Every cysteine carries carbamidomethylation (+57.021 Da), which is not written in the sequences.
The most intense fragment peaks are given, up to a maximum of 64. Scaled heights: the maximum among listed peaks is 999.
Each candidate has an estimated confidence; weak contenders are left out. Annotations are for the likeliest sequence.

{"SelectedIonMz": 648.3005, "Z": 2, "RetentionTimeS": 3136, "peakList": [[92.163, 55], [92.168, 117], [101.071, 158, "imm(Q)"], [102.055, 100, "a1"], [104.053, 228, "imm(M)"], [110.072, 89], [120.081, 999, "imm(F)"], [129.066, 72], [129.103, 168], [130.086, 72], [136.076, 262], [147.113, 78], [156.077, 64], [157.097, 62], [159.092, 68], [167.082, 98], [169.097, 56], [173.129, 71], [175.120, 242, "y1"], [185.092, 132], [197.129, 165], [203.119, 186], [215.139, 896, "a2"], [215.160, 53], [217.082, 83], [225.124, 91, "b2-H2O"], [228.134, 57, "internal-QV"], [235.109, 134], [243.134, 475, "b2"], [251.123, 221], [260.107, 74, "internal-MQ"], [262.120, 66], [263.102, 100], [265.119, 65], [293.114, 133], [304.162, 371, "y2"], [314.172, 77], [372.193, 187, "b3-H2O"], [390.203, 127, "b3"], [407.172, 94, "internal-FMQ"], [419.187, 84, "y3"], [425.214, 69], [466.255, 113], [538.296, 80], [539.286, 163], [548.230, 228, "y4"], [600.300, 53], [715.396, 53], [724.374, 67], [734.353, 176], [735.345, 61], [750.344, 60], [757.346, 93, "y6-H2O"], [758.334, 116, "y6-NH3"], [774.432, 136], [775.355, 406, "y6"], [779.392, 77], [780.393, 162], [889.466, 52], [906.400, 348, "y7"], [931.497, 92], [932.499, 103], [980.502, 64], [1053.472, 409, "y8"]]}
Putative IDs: {"EIFMQVEDER": 0.99}
Modifications: none | Chemical formula: C55H86N14O20S | Mass error: +0.1 ppm | Bonds covered: 7 of 9 | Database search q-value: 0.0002 | Protein match: Myosin-10 (Myh10, Q61879) | Protein's organism: Mus musculus | Order not shown by the fragments: E1-I2, Q5-V6

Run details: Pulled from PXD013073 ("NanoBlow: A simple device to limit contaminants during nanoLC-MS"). This sample is of Mus musculus origin. The sample: material: brain tryptic digest; dose: 100 ng peptide injected. Enzyme used for proteolysis: trypsin. The peptide ions were fragmented by HCD; the mass spectrometer was Q Exactive.